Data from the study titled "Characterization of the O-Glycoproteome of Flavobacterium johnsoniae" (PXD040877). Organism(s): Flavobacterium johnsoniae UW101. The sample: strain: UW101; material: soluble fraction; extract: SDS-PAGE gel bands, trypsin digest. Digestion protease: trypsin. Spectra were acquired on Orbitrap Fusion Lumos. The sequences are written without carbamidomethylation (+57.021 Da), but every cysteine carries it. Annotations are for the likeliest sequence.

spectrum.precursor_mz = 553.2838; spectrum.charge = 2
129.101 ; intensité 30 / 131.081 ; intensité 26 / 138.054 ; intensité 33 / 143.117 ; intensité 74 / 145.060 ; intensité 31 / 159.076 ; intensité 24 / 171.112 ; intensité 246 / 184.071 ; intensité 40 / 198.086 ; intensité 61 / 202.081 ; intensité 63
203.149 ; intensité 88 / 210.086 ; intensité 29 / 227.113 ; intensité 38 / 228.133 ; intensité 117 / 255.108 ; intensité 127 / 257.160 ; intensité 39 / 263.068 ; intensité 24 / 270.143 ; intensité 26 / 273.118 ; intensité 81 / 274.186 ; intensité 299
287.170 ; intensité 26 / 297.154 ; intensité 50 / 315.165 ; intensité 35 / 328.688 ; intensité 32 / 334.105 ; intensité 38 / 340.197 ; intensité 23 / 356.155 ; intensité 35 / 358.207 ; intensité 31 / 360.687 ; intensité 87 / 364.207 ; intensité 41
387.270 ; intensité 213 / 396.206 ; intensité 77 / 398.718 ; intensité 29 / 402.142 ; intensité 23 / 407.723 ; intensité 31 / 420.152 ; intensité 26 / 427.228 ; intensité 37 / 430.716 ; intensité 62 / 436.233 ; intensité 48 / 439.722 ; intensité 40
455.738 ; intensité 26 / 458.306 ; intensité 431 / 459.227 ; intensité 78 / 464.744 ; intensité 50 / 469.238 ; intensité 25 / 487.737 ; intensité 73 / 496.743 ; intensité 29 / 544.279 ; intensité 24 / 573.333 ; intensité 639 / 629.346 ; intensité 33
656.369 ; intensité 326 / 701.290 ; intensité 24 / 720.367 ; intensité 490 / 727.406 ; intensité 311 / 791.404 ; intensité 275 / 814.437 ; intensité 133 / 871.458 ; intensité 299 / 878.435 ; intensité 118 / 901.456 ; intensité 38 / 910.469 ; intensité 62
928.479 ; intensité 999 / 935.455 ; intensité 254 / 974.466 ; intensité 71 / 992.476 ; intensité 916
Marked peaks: y1 at 203.149 | y2 at 274.186 | y3 at 387.270 | y4 at 458.306 | y5 at 573.333 | y5++ at 287.170 | y6 at 720.367 | y6++ at 360.687 | y7 at 791.404 | y7++ at 396.206 | y8 at 878.435 | y8++ at 439.722 | y9 at 935.455 | y10 at 992.476 | y10++ at 496.743 | b2 at 171.112 | b3 at 228.133 | b4 at 315.165 | y2-NH3 at 257.160 | y6-CH4SO at 656.369 | y6-CH4SO++ at 328.688 | y7-CH4SO at 727.406 | y7-CH4SO++ at 364.207 | y8-CH4SO at 814.437 | y8-CH4SO++ at 407.723 | y8-H2O++ at 430.716 | y9-CH4SO at 871.458 | y9-H2O++ at 459.227 | y10-CH4SO at 928.479 | y10-H2O at 974.466 | y10-CH4SO++ at 464.744 | y10-H2O++ at 487.737 | b4-H2O at 297.154 | b6-CH4SO at 469.238 | b8-H2O at 701.290 | a2 at 143.117 | parent-H2O++ at 544.279 | internal SA-CO at 131.081 | internal GS at 145.060 | internal SA at 159.076 | internal GGS-H2O at 184.071 | internal GGS at 202.081 | internal M(+15.99)D at 263.068 | internal GGSA at 273.118 | internal AM(+15.99)D at 334.105
Putative peptide: IGGSAM(+15.99)DAIAR(+28.03) - highly likely
Calculated mass: 1104.5597 Da; Share of listed intensity explained: 91%; Cleavages seen: 10 of 10; From protein: ATP synthase subunit c (atpE, A5FL31); Location: 24-34; Measured neutral mass: 1104.553 Da; Residues whose order the peaks leave open: none